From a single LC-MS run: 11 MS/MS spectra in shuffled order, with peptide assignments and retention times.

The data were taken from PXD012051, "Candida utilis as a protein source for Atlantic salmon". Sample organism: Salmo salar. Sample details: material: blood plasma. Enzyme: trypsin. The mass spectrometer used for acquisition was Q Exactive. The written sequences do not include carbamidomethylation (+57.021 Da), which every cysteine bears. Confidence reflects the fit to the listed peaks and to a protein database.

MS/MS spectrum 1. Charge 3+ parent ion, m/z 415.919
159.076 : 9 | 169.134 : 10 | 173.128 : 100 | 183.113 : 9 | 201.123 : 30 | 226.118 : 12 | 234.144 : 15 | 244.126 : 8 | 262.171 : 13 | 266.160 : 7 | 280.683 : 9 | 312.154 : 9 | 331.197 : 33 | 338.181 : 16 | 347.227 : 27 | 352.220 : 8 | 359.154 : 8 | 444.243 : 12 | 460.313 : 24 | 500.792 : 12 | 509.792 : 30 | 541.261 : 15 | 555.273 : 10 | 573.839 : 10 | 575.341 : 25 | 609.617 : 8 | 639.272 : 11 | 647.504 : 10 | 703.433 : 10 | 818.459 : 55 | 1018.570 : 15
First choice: VKSIDKDLTVK [near certain, 99%]
Peak identities:
347.227: y3
352.220: y6²⁺
359.154: int(DKD)
444.243: int(KSID)
460.313: y4
500.792: b9²⁺
509.792: y9²⁺
573.839: y10²⁺
575.341: y5
703.433: y6
818.459: y7
1018.570: y9
Elution time: 25.6 minutes

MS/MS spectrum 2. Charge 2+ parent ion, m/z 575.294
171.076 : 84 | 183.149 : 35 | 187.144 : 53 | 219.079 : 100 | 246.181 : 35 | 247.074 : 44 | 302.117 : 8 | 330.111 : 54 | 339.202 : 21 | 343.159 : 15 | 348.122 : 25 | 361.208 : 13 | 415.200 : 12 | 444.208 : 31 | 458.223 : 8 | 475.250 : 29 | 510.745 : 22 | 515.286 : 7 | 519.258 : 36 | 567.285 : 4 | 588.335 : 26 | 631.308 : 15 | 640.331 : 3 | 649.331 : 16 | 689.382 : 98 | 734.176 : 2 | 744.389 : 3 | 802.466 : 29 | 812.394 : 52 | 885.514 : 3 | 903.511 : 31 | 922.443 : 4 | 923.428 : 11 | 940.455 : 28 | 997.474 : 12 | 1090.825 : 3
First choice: DMTITLNDVK [near certain, 99%]
Peak identities:
219.079: a2
246.181: y2
247.074: b2
330.111: b3-H2O
343.159: int(LND)
348.122: b3
361.208: y3
444.208: int(TLND)
458.223: y4-NH3
475.250: y4
588.335: y5
689.382: y6
802.466: y7
903.511: y8
Elution time: 76.0 minutes

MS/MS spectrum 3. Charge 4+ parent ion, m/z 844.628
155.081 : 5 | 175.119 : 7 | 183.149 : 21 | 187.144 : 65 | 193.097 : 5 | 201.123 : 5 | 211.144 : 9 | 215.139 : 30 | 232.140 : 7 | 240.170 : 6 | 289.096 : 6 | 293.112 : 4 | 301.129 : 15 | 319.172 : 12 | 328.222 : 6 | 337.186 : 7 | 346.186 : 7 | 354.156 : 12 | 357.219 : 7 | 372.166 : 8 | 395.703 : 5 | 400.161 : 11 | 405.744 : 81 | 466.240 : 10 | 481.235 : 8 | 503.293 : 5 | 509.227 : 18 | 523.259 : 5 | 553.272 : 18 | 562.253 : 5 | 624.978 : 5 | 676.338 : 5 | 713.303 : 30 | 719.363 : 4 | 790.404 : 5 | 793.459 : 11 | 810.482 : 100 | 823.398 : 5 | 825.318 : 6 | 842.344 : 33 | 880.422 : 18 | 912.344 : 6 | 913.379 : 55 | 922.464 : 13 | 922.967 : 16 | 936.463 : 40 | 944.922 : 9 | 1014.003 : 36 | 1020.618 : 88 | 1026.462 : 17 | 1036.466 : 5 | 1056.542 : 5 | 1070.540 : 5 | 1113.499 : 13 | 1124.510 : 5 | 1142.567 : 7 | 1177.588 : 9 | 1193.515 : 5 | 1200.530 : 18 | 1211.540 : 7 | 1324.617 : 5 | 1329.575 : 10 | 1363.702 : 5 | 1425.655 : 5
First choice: TILSPDTDHCVSVLCQGYESSLAECSFSGR [near certain, 99%]
Peak identities:
175.119: y1
187.144: a2
215.139: b2
232.140: y2
319.172: y3
328.222: b3
466.240: y4
553.272: y5
713.303: y6
825.318: y7-NH3
842.344: y7
913.379: y8
1026.462: y9
1113.499: y10
1200.530: y11
1329.575: y12
1425.655: b13
Elution time: 102.2 minutes

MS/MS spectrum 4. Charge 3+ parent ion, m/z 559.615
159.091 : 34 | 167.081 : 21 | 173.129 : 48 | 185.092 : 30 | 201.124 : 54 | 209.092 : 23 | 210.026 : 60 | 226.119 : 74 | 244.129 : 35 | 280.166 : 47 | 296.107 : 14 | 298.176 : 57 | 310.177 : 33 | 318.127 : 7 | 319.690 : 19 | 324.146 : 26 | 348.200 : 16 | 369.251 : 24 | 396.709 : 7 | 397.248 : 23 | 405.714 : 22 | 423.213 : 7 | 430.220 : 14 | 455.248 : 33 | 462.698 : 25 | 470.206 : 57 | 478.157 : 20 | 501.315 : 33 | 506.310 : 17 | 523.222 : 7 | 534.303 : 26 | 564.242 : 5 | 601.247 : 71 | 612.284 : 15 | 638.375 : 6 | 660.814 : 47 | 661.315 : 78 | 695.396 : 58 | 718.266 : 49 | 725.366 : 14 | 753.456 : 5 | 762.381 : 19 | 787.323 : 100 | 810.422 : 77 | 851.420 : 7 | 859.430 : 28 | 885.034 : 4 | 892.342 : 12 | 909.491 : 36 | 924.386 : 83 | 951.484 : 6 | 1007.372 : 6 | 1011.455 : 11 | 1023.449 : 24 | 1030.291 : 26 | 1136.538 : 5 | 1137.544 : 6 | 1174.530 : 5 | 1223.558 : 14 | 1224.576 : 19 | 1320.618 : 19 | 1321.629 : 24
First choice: IDKPSLVHWMCYK [near certain, 99%]
Peak identities:
159.091: imm. W
201.124: a2
280.166: int(PSL-H2O)
298.176: int(PSL)
310.177: y2
423.213: int(VHW)
462.698: y6²⁺
470.206: y3
478.157: int(WMC)
534.303: int(PSLVH)
601.247: y4
612.284: y9²⁺
660.814: y10²⁺
753.456: b7
787.323: y5
924.386: y6
1023.449: y7
1136.538: y8
1137.544: y8 M+1
1223.558: y9
1320.618: y10
1321.629: y10 M+1
Elution time: 68.4 minutes

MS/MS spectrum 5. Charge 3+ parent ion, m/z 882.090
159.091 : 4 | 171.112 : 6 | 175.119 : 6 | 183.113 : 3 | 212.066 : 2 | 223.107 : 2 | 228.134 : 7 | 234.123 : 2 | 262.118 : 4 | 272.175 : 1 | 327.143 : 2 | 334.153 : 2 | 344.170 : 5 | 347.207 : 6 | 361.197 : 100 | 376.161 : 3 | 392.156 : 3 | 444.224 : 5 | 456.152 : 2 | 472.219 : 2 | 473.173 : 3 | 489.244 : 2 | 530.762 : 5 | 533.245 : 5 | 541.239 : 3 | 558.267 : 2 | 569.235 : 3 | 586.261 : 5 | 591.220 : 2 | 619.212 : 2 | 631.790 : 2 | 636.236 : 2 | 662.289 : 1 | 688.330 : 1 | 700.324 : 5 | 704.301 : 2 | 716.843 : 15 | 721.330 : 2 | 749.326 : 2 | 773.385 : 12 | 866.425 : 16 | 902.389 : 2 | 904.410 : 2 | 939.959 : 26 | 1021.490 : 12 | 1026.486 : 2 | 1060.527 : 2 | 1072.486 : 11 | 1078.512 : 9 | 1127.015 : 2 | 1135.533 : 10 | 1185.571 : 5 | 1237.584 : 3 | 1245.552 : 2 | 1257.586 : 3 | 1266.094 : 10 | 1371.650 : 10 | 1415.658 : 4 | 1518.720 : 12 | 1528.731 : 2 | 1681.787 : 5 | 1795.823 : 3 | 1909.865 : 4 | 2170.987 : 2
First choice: IGGFNNYFWIGLSDRELEGDWR [near certain, 99%]
Peak identities:
159.091: imm. W
171.112: b2
175.119: y1
228.134: b3
234.123: int(FN-CO)
262.118: int(FN)
334.153: int(FW)
344.170: y2-NH3
361.197: y2
376.161: int(FNN)
392.156: int(NNY)
472.219: b5-NH3
489.244: b5
530.762: y8²⁺
533.245: y4
586.261: b6-NH3
631.790: y10²⁺
662.289: y5
688.330: y11²⁺
716.843: y12²⁺
749.326: b7-NH3
773.385: y13²⁺
866.425: y14²⁺
904.410: y7
939.959: y15²⁺
1021.490: y16²⁺
1078.512: y17²⁺
1127.015: y18-NH3²⁺
1135.533: y18²⁺
1237.584: y20²⁺
1245.552: y10-NH3
1257.586: y21-NH3²⁺
1266.094: y21²⁺
1415.658: y12-NH3
1528.731: y13-NH3
Elution time: 127.9 minutes

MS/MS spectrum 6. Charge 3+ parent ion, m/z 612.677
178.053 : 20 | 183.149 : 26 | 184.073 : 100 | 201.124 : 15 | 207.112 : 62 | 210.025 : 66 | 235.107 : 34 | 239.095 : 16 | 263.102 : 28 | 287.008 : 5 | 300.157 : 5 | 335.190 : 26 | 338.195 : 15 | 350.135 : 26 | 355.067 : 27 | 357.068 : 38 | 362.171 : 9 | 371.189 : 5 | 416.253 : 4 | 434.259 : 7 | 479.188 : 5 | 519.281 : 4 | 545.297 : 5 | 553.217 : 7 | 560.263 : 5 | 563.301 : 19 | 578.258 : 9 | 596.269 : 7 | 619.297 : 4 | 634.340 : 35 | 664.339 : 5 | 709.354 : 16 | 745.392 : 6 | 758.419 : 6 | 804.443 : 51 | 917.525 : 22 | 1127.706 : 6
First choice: SFDFVLPLLGLAEVTSK [near certain, 99%]
Peak identities:
201.124: int(VT)
207.112: a2
235.107: b2
263.102: int(FD)
300.157: int(AEV)
335.190: y3
350.135: b3
362.171: int(DFV)
371.189: int(GLAE)
416.253: y4-H2O
434.259: y4
479.188: b4-H2O
545.297: y5-H2O
563.301: y5
578.258: b5-H2O
596.269: b5
634.340: y6
709.354: b6
804.443: y8
917.525: y9
Elution time: 157.9 minutes

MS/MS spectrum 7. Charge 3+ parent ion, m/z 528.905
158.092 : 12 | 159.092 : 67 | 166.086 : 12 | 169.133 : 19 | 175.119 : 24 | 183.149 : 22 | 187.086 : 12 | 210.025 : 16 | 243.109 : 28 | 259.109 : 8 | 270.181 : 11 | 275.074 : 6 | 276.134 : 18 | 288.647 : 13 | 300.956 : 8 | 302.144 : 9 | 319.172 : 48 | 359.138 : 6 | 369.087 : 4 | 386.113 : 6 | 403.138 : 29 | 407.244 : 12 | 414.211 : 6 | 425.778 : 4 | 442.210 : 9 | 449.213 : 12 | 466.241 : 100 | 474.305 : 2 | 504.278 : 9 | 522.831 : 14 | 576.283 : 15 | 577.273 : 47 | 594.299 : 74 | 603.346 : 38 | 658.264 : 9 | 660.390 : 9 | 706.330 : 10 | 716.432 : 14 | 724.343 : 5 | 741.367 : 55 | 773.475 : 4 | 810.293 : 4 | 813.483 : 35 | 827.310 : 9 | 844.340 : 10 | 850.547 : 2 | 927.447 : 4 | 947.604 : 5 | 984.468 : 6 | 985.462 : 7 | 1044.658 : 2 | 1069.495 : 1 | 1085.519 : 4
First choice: NQCPTGWFQFGSR [near certain, 99%]
Peak identities:
158.092: y1-NH3
159.092: imm. W
175.119: y1
243.109: b2
276.134: int(FQ)
288.647: y5-H2O²⁺
302.144: y3-NH3
319.172: y3
359.138: int(CPT)
386.113: b3-NH3
403.138: b3
442.210: int(PTGW)
449.213: y4-NH3
466.241: y4
576.283: y5-H2O
577.273: y5-NH3
594.299: y5
658.264: b6
724.343: y6-NH3
741.367: y6
827.310: b7-NH3
844.340: b7
927.447: y7
984.468: y8
1085.519: y9
Elution time: 89.8 minutes

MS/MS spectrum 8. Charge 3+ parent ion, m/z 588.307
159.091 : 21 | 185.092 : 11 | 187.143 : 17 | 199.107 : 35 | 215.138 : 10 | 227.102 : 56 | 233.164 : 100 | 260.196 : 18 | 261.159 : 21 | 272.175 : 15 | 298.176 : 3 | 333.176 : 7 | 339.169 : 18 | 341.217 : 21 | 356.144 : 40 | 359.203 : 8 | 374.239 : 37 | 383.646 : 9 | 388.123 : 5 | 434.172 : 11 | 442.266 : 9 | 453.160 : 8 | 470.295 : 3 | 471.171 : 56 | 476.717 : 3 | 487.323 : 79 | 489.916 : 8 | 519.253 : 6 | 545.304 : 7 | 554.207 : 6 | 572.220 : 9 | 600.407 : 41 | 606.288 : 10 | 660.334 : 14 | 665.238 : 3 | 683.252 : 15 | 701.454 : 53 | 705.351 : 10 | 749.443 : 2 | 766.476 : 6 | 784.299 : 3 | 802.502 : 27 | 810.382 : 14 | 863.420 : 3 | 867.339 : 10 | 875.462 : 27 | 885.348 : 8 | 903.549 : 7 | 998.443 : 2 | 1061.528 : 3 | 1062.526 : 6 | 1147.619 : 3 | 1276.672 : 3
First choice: LFPEEDETTTILNIK [near certain, 99%]
Peak identities:
187.143: int(TI-CO)
199.107: int(PE-CO)
215.138: int(TI)
227.102: int(PE)
233.164: a2
260.196: y2
261.159: b2
341.217: int(ILN)
356.144: int(PEE)
374.239: y3
442.266: int(TILN)
470.295: y4-NH3
471.171: int(PEED)
487.323: y4
600.407: y5
701.454: y6
802.502: y7
903.549: y8
1147.619: y10
1276.672: y11
Elution time: 102.9 minutes

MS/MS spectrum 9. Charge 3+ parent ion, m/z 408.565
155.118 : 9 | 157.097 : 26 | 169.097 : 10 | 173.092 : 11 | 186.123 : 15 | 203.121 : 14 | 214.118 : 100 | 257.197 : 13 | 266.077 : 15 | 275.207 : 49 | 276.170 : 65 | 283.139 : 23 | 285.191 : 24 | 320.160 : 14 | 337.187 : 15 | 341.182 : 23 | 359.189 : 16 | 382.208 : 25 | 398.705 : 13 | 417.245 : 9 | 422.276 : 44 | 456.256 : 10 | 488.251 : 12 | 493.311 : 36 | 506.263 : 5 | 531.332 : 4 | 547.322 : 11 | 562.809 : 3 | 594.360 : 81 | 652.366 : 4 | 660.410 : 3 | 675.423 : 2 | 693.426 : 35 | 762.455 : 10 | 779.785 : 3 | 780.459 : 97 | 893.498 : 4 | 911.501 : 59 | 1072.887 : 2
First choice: VNVFDNLFKK [near certain, 99%]
Peak identities:
186.123: a2
214.118: b2
257.197: y2-H2O
275.207: y2
285.191: a3
422.276: y3
456.256: y7²⁺
562.809: y9²⁺
893.498: y7-H2O
911.501: y7
Elution time: 49.9 minutes

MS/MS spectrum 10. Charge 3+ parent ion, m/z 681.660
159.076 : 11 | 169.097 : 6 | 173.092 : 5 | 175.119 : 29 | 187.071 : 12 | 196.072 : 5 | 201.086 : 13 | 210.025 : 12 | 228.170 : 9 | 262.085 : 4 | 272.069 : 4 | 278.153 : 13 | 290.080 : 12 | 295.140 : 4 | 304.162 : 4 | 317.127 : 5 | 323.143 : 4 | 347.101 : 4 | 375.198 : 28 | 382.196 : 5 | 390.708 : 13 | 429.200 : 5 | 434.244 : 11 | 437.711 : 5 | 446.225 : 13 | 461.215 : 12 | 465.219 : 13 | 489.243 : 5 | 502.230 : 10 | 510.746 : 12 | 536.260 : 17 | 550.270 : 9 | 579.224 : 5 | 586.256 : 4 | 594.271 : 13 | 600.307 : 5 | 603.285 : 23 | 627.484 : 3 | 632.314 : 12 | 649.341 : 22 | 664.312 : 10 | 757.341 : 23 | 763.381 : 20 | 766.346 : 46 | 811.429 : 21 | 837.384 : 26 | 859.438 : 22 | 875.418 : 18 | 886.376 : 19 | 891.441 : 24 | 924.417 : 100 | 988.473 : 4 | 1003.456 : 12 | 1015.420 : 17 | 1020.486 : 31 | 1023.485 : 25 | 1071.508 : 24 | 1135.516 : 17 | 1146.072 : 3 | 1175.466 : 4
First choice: VNNHALNQEVSAYNNAER [near certain, 99%]
Peak identities:
159.076: int(SA)
173.092: int(AE-CO)
175.119: y1
201.086: int(AE)
304.162: y2
323.143: int(NHA)
375.198: y3
382.196: b7²⁺
437.711: b8-NH3²⁺
446.225: b8²⁺
465.219: b4
489.243: y4
502.230: b9-NH3²⁺
510.746: b9²⁺
536.260: b5
586.256: y5-NH3
603.285: y5
632.314: b6-NH3
649.341: b6
763.381: b7
766.346: y6
837.384: y7
891.441: b8
924.417: y8
1003.456: b9-NH3
1020.486: b9
1023.485: y9
Elution time: 42.6 minutes

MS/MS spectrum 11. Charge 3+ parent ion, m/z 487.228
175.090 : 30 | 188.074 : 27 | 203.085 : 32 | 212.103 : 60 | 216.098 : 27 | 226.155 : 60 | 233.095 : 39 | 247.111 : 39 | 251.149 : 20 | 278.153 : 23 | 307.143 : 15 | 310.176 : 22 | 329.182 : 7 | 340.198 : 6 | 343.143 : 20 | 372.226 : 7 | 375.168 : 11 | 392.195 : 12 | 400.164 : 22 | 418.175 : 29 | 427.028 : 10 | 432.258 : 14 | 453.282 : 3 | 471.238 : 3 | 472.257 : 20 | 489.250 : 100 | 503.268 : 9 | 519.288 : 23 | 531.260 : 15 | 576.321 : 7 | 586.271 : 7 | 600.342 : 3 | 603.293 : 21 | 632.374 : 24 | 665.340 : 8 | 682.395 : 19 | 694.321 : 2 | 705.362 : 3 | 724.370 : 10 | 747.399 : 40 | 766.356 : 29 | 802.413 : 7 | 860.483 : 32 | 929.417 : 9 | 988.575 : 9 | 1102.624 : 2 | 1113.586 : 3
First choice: MASQIYYNPNMK [near certain, 99%]
Peak identities:
175.090: a2
203.085: b2
278.153: y2
329.182: int(SQI)
343.143: int(PNM)
375.168: y3-NH3
392.195: y3
400.164: b4-H2O
418.175: b4
471.238: y4-H2O
489.250: y4
503.268: a5
531.260: b5
586.271: y5-NH3
603.293: y5
694.321: b6
766.356: y6
929.417: y7
Probable second peptide in the scan: MEPNKLDLSGSLR, 3+, precursor 487.26. Ions: y4 432.258, y5 519.288, y6 632.374, y7 747.399, y8 860.483, y9 988.575, y10 1102.624
Elution time: 57.8 minutes